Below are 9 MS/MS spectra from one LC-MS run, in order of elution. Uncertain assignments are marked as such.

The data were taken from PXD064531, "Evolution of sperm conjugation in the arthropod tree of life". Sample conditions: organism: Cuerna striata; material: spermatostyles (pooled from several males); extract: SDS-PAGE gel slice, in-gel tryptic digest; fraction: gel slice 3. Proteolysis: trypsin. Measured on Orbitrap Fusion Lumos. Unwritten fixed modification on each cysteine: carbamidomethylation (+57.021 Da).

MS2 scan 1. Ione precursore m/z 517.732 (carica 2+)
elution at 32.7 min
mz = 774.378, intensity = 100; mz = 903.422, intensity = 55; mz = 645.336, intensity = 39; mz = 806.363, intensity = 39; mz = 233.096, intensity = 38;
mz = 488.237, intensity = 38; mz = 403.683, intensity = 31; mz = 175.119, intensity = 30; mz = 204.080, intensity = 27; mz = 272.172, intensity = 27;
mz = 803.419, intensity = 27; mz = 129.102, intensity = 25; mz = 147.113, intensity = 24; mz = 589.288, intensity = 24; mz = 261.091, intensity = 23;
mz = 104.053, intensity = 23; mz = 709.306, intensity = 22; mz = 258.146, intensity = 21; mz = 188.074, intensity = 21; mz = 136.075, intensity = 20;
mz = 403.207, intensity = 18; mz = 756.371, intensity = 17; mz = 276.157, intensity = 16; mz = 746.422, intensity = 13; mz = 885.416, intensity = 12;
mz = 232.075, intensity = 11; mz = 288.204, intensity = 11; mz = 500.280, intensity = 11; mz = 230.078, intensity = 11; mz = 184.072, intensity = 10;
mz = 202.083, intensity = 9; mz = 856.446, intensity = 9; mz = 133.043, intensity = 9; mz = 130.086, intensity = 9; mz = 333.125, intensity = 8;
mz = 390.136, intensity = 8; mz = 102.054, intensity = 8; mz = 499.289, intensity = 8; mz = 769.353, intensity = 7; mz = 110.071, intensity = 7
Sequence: MEEELNNR
Confidence: 0.99
Not ruled out: none
Calculated monoisotopic mass: 1033.4499 Da
Explained peaks: 175.119 (y_1), 403.207 (y_3), 645.336 (y_5), 774.378 (y_6), 903.422 (y_7), 261.091 (b_2), 390.136 (b_3), 756.371 (y_6-18), 885.416 (y_7-18), 233.096 (a_2), 102.054 (Imm-E), 104.053 (Imm-M)
Another precursor seems to contribute: CATITPDEK (2+, m/z 517.74): 147.113 (y_1), 232.075 (b_2), 276.157 (y_2), 333.125 (b_3), 488.237 (y_4), 589.288 (y_5), 803.419 (y_7)

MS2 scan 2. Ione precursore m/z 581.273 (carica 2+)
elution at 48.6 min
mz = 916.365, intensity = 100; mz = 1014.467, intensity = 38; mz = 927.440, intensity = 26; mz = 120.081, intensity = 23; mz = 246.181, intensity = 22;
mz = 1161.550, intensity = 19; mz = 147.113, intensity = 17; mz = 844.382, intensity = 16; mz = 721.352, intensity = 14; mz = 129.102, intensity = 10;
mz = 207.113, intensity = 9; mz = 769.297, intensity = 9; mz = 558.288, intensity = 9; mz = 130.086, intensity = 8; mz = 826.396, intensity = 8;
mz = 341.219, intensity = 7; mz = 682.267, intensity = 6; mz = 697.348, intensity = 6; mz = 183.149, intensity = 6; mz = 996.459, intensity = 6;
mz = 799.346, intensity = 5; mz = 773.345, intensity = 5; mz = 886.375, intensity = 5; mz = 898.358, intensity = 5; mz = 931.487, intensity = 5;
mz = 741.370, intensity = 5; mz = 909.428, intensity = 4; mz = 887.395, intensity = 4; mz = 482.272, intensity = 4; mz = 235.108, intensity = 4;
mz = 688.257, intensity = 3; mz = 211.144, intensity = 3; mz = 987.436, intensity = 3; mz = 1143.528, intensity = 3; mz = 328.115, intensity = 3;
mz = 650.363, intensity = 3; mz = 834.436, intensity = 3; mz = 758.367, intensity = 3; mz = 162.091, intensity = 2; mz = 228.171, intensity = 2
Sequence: DDPIYPNEAK
Confidence: 0.90
Not ruled out: none
Calculated monoisotopic mass: 1160.5350 Da
Explained peaks: 147.113 (y_1), 558.288 (y_5), 721.352 (y_6), 834.436 (y_7), 931.487 (y_8), 328.115 (b_3), 129.102 (y_1-18), 130.086 (y_1-17), 1161.550 (prec)
Another precursor seems to contribute: VRPEVCLEESSNPPK (3+, m/z 580.96): 341.219 (y_3), 482.272 (b_4), 741.370 (b_6), 758.367 (y_7)

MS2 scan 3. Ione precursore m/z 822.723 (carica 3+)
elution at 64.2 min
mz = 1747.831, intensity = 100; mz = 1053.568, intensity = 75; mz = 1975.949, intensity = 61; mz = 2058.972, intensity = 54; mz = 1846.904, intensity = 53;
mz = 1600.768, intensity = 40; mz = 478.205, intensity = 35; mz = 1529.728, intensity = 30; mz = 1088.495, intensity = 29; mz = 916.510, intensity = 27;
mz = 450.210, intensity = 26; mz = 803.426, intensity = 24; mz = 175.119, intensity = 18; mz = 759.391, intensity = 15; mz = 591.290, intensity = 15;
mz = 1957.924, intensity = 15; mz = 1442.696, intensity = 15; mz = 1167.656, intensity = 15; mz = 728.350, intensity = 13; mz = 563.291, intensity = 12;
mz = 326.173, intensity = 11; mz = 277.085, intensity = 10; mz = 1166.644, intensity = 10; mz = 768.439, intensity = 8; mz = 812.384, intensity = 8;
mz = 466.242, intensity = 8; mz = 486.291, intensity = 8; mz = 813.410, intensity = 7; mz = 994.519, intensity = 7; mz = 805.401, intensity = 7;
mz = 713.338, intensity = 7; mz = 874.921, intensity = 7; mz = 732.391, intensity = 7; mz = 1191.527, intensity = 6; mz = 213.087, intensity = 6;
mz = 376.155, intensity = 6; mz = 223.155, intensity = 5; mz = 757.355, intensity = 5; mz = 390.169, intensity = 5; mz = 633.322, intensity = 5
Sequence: ETIM[+15.9949]EVFASPTRPHCVEYQR
Confidence: 0.90
Not ruled out: none
Calculated monoisotopic mass: 2465.1468 Da
Explained peaks: 175.119 (y_1), 466.242 (y_3), 1088.495 (y_8), 1442.696 (y_11), 1529.728 (y_12), 1600.768 (y_13), 1747.831 (y_14), 1846.904 (y_15), 1975.949 (y_16), 713.338 (y_11-17^2), 1957.924 (y_16-18), 2058.972 (y_17-64), 213.087 (b_2-18), 326.173 (b_3-18), 277.085 (internal M[+15.9949]E), 376.155 (internal M[+15.9949]EV), 390.169 (internal IM[+15.9949]E)

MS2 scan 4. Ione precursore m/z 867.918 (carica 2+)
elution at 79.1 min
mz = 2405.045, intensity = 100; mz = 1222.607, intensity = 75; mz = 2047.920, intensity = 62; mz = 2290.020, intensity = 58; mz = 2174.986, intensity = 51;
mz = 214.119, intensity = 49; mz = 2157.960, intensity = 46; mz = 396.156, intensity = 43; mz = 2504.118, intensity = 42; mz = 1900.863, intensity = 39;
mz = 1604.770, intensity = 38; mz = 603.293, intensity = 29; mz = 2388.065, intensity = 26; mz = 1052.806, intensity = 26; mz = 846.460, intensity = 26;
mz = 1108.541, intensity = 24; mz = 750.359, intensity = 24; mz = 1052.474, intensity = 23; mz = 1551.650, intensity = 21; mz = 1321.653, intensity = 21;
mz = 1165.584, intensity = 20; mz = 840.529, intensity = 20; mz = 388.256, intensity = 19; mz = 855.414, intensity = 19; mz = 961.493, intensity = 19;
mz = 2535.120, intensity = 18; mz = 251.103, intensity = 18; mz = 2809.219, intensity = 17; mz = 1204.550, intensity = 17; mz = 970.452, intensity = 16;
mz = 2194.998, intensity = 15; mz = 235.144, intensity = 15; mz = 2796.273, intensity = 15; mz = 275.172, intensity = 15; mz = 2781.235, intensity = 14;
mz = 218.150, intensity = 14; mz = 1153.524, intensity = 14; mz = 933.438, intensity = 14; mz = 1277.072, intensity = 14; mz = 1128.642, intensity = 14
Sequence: YSYVGGFDGTSNVLAGK
Confidence: 0.99
Not ruled out: none
Calculated monoisotopic mass: 1733.8261 Da
Explained peaks: 275.172 (y_3), 388.256 (y_4), 846.460 (y_9), 961.493 (y_10), 1165.584 (y_12), 1222.607 (y_13), 251.103 (b_2), 603.293 (y_13-17^2), 396.156 (b_3-18), 214.119 (internal VGG)

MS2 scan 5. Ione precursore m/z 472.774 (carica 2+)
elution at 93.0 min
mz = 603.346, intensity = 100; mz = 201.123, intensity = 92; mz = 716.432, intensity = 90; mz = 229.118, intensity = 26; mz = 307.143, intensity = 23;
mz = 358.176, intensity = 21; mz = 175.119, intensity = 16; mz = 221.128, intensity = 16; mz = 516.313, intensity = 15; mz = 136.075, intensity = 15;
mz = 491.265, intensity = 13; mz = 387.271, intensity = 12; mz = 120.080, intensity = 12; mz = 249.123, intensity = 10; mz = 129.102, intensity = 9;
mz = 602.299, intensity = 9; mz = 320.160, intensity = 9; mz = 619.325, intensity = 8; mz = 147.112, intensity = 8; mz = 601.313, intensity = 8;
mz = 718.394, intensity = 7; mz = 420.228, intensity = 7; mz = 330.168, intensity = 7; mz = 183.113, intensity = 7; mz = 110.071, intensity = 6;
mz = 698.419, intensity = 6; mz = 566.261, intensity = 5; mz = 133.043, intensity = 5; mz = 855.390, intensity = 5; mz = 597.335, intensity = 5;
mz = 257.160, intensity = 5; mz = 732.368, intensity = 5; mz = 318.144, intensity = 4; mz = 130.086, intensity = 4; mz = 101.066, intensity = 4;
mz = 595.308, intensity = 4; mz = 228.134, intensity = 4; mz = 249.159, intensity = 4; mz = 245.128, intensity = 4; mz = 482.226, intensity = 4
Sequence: DLLSEIVR
Confidence: 0.99
Not ruled out: none
Calculated monoisotopic mass: 943.5338 Da
Explained peaks: 175.119 (y_1), 387.271 (y_3), 516.313 (y_4), 603.346 (y_5), 716.432 (y_6), 229.118 (b_2), 257.160 (y_2-17), 698.419 (y_6-18), 201.123 (a_2), 330.168 (internal LSE)

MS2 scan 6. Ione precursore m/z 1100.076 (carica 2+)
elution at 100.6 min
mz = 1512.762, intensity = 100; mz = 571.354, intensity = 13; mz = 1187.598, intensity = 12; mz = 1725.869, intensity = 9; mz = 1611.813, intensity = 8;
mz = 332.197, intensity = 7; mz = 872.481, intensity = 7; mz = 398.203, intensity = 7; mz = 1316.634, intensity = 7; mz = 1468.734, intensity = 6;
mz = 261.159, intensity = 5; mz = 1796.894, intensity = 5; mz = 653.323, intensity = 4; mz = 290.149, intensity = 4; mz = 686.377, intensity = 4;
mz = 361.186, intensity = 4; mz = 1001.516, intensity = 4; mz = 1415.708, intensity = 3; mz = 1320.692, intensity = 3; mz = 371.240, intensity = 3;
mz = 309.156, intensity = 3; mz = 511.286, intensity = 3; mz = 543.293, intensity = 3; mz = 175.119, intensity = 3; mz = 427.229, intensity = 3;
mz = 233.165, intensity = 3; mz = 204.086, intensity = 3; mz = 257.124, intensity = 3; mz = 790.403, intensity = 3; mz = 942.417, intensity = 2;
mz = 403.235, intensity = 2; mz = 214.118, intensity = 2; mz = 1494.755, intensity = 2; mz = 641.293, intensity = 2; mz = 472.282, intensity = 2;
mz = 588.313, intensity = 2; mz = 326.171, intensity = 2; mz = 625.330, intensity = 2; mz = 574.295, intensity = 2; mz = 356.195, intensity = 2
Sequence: IFAAANVPVEWESVDVTPVR
Confidence: 0.99
Not ruled out: none
Calculated monoisotopic mass: 2198.1372 Da
Explained peaks: 175.119 (y_1), 371.240 (y_3), 472.282 (y_4), 571.354 (y_5), 686.377 (y_6), 872.481 (y_8), 1001.516 (y_9), 1187.598 (y_10), 1316.634 (y_11), 1415.708 (y_12), 1512.762 (y_13), 1611.813 (y_14), 1725.869 (y_15), 1796.894 (y_16), 261.159 (b_2), 332.197 (b_3), 403.235 (b_4), 588.313 (b_6), 1494.755 (y_13-18), 233.165 (a_2), 214.118 (internal NV), 257.124 (internal AAN), 290.149 (internal FAA), 326.171 (internal PVE), 361.186 (internal FAAA), 641.293 (internal PVEWE)

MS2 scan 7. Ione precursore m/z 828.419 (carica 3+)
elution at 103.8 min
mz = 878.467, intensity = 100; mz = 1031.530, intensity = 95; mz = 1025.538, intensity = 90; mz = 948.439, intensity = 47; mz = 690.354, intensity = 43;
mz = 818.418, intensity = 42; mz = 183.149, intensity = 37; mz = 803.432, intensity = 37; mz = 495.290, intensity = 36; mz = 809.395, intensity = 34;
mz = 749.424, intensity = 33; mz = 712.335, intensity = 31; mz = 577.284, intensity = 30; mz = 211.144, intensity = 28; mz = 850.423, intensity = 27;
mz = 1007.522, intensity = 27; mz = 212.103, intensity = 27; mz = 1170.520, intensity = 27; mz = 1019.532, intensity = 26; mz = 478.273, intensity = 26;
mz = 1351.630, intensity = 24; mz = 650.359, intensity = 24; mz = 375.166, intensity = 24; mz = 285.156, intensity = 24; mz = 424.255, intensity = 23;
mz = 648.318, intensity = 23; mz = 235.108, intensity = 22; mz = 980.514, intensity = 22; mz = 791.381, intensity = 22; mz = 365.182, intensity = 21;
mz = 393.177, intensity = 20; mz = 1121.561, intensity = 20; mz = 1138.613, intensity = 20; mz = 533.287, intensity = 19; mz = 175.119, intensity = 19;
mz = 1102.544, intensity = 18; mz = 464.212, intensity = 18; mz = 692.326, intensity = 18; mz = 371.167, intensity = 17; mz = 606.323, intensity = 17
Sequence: M[+15.9949]NPLHTVPLIDDNGFILWESR
Confidence: 0.90
Not ruled out: none
Calculated monoisotopic mass: 2482.2315 Da
Explained peaks: 175.119 (y_1), 577.284 (y_4), 690.354 (y_5), 803.432 (y_6), 1007.522 (y_8), 1121.561 (y_9), 1351.630 (y_11), 809.395 (b_7), 1019.532 (b_9), 878.467 (y_15-18^2), 692.326 (b_6-18), 791.381 (b_7-18), 1102.544 (b_19-18^2)
Another precursor seems to contribute: LGAHVTAVEFLNSIGGVGIDAEVSK (3+, m/z 828.44): 478.273 (b_5), 648.318 (y_6), 650.359 (b_7), 749.424 (b_8), 818.418 (y_8), 1025.538 (b_10), 1031.530 (y_11)

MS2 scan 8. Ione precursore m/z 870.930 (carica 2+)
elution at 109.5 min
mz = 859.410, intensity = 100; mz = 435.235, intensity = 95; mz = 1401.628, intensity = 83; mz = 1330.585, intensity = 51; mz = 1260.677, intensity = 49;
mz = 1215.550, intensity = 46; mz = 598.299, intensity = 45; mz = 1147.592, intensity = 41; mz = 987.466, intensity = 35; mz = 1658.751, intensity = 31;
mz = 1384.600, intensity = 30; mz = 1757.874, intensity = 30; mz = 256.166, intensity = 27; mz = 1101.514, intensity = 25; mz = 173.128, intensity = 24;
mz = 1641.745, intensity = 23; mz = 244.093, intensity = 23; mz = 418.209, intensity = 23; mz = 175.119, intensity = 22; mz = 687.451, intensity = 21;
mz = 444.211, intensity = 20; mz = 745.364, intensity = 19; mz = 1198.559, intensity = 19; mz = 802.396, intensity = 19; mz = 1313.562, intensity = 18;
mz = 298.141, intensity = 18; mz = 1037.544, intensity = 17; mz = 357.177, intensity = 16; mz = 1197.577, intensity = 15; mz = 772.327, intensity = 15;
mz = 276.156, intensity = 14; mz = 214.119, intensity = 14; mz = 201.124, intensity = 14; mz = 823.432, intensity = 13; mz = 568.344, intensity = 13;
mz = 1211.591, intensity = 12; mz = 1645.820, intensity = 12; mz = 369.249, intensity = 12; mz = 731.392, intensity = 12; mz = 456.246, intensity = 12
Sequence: VSEYMTWILDNIKE
Confidence: 0.60
Not ruled out: none
Explained peaks: 276.156 (y_2), 731.392 (y_6), 298.141 (b_3-18)

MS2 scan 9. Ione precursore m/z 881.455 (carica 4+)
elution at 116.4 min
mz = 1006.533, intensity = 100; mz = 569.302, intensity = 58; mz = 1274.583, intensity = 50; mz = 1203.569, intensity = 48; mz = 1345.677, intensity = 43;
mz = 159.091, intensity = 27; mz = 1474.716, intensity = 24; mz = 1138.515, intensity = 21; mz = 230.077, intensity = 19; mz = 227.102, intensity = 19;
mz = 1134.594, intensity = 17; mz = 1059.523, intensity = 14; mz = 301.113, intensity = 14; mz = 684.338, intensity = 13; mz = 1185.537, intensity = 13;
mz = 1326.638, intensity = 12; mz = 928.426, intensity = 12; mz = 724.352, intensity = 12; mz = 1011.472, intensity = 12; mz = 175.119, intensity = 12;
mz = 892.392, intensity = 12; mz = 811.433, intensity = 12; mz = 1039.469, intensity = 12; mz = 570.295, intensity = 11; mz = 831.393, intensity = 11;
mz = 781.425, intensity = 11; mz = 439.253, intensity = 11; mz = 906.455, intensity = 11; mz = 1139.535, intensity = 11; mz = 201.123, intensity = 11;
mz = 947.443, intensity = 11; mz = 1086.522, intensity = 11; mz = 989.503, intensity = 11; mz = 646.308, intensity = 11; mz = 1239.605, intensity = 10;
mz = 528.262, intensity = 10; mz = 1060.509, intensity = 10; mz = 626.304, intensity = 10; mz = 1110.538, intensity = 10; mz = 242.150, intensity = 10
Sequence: EKPVEPMLWLADWLLQNNPNQPQVEQHLR
Confidence: 0.60
Not ruled out: none
Explained peaks: 175.119 (y_1), 781.425 (y_6), 1006.533 (y_8), 1134.594 (y_9), 1345.677 (y_11), 989.503 (y_8-17), 528.262 (internal PMLW), 159.091 (Imm-W)
Another precursor seems to contribute: NDANPATHAFVTSPELVTALSIAGSLDFDPTSHK (4+, m/z 881.69): 230.077 (b_2), 301.113 (b_3), 569.302 (y_5), 831.393 (y_7), 1138.515 (b_11), 1274.583 (y_12)